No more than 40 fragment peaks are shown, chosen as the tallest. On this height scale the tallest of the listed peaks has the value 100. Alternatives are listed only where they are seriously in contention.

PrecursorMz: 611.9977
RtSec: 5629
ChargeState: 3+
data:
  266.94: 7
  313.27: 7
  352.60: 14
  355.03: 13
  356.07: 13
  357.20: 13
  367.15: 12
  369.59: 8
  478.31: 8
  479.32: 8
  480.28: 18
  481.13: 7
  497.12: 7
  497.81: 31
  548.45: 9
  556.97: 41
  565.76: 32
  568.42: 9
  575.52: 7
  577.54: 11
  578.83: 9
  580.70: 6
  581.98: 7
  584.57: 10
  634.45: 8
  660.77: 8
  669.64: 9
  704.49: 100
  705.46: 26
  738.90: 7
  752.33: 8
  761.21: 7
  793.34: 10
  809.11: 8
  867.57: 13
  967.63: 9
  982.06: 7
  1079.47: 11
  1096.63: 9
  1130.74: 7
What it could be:
1) QALALLQDNYPEFIAK 90%
Monoisotopic mass: 1832.9672 Da | Error: +2.2 ppm | Share of listed intensity explained: 53% | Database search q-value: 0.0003 | Measured neutral mass: 1832.971 Da | Order not shown by the fragments: Q1-L5, L6-Q7, D8-N9, P11-E12, F13-K16
Matched peaks: [(704.49, "y6"), (556.97, "b10-H2O^2"), (565.76, "b10^2"), (705.46, "y6 iso1"), (480.28, "b5-NH3"), (867.57, "y7"), (669.64, "y11^2"), (967.63, "b9"), (1096.63, "y9"), (809.11, "b14^2 or y14-H2O^2"), (479.32, "b5-H2O"), (478.31, "y4"), (481.13, "b5-NH3 iso1"), (1130.74, "b10")]

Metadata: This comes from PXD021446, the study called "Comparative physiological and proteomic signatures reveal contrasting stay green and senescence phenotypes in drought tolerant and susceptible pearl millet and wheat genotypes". The study's record names Triticum aestivum and [Pennisetum] glaucum subsp. monodii. Sample conditions: extract: total protein, SDS-PAGE pre-fractionated, in-gel tryptic digest. Digest: trypsin. Instrument: LTQ Orbitrap Elite; fragmentation: CID. Fragments were measured at unit resolution, so match them within 0.5 m/z.